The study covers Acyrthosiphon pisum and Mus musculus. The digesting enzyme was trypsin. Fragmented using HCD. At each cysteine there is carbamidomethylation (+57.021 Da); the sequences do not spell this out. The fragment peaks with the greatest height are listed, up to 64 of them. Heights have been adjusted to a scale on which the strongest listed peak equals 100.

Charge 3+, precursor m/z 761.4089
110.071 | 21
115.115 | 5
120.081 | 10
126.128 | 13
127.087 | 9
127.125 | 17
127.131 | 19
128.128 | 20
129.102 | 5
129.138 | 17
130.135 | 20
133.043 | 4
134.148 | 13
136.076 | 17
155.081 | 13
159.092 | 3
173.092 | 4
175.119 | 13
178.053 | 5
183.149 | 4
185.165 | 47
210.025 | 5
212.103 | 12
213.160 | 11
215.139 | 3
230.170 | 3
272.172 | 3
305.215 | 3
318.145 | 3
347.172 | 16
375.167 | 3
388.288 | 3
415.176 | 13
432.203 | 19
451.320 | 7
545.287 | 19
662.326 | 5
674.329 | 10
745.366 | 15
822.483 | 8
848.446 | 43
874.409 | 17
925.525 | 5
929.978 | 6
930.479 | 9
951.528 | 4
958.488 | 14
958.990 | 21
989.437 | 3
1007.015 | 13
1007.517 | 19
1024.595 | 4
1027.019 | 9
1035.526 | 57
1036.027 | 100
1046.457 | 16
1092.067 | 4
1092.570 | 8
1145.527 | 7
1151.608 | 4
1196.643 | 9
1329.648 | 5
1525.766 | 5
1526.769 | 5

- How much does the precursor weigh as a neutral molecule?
  2281.205 Da, where the mass equals 3 times (m/z − 1.00728).

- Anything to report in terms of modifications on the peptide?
  No modification to report.

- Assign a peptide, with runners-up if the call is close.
  VIGPGYPIRALVGDEAELPCR
Assignment confidence: fairly confident, 90%
Lower-ranked matches: none close

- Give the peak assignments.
  175.12 [y1]; 432.20 [y3]; 545.29 [y4]; 674.33 [y5]; 745.37 [y6]; 874.41 [y7]; 989.44 [y8]; 1046.46 [y9]; 1145.53 [y10]; 1329.65 [y12]; 848.45 [y15^2+]; 929.98 [y16^2+]; 958.49 [y17^2+]; 1007.02 [y18^2+]; 1035.53 [y19^2+]; 1092.07 [y20^2+]; 213.16 [b2]; 1024.60 [b10]; 415.18 [y3-17]; 1027.02 [y19-17^2+]; 185.17 [a2]; 127.09 [internal GP-28]; 155.08 [internal GP]; 212.10 [internal GPG]; 318.15 [internal PGY]; 375.17 [internal GPGY]; 133.04 [imm. C(cam)]; 136.08 [imm. Y]; 930.48 [y16^2+ 13C]; 958.99 [y17^2+ 13C]; 1007.52 [y18^2+ 13C]; 1036.03 [y19^2+ 13C]; 1092.57 [y20^2+ 13C]

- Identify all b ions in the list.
  b2 and b10.

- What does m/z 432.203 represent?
  The signal at m/z 432.203 corresponds to y3, namely the last 3 residues (PCR), charge 1+.